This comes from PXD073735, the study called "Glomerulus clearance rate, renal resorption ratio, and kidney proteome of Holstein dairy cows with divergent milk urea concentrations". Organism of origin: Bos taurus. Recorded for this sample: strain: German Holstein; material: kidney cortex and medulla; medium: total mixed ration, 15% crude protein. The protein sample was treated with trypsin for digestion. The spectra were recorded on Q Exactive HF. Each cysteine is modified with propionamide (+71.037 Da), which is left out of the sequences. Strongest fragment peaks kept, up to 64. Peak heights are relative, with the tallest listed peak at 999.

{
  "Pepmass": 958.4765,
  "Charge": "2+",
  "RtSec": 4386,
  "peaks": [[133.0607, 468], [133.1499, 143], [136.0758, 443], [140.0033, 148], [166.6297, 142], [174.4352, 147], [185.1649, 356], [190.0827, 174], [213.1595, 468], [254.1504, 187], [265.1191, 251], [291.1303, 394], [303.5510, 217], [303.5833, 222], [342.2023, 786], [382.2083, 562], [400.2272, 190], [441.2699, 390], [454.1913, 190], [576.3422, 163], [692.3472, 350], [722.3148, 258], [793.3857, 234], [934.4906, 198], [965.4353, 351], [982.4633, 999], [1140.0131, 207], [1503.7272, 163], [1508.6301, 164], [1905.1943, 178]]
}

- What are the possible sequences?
    VLEVYTTQPGVQFYTGN - 99%

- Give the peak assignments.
  133.06: y1
136.08: imm Y
185.16: a2
190.08: y2
213.16: b2
254.15: int PGV
265.12: int YT
291.13: y3
342.20: b3
382.21: int QPGV
441.27: b4
454.19: y4
934.49: b8
965.44: y9-NH3
982.46: y9

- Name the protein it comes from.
  Galactose mutarotase (GALM, Q5EA79), residues 268 to 284.